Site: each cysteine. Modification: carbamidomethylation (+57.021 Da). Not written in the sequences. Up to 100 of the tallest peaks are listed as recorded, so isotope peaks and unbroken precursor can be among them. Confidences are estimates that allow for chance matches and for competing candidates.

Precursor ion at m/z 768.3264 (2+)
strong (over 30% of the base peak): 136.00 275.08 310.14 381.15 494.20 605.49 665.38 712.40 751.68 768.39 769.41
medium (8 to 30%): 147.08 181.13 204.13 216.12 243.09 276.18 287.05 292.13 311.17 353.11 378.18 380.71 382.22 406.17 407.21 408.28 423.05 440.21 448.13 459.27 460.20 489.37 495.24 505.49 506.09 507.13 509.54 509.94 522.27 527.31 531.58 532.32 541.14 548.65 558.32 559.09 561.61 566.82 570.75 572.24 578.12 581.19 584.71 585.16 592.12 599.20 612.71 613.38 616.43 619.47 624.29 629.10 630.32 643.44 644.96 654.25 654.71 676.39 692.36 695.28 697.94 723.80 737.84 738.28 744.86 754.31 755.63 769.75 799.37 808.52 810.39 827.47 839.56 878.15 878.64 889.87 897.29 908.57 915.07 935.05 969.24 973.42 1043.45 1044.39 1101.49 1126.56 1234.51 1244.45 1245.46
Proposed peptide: YQNSPFYEEACK (high, 90%)
Modified residues: only the fixed ones
Theoretical neutral mass: 1534.6398 Da
Mass error: -1.0 ppm
Share of listed intensity explained: 10%
Cleavages seen: 6 of 11
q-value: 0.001
Protein's organism: Trichodesmium erythraeum
Measured neutral mass: 1534.638 Da
Ions assigned:
147.08	y1
275.08	b2-NH3
292.13	b2
378.18	y3 or a3
406.17	b3
507.13	y4
522.27	y8++
572.24	b5-H2O
799.37	y6
1043.45	y8
1244.45	y10

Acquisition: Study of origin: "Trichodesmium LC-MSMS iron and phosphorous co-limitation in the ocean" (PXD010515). The sample was prepared from Trichodesmium erythraeum IMS101. The sample: strain: IMS101. Digestion enzyme: trypsin. Spectrometer: Orbitrap Fusion. Fragment m/z values are accurate only to about 0.5.